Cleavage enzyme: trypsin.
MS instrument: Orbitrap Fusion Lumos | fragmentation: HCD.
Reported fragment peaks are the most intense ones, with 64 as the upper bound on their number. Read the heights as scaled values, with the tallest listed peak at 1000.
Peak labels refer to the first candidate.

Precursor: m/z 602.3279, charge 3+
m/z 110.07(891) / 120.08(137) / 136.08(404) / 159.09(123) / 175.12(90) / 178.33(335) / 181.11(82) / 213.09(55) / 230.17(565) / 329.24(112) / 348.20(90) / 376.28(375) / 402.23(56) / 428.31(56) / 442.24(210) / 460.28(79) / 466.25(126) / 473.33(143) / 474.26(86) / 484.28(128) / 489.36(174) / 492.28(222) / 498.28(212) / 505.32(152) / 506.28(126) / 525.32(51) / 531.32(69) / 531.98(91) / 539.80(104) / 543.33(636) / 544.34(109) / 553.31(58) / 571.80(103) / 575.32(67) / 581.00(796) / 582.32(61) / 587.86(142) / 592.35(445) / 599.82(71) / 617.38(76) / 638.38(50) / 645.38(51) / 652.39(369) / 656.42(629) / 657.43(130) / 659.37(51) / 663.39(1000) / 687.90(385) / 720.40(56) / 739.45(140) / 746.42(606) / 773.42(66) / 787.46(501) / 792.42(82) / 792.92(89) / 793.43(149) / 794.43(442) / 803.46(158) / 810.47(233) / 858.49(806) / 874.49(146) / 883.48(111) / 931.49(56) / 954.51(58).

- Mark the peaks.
  505.32 y2 +K(tmt)E
592.35 y3 +S
663.39 y4 +A
794.43 y5 +M
931.49 y6 +H
466.25 y6^2+
329.24 b1 +(tmt)-V
428.31 b2 +V
543.33 b3 +D
656.42 b4 +L
803.46 b5 +M(ox)
874.49 b6 +A
506.28 b7^2+ +H
571.80 b8^2+ +M
575.32 y3-NH3
645.38 y4-H2O
525.32 b3-H2O
739.45 b5-CH4SO
581.00 parent-CH4SO^3+
110.07 immonium H
230.17 whole tag

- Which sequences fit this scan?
  (tmt)-VVDLM(ox)AHMASK(tmt)E
Confidence in the match: near certain

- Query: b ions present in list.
  b1, b2, b3, b4, b5, b6, b7 and b8.

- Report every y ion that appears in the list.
  y2, y3, y4, y5 and y6.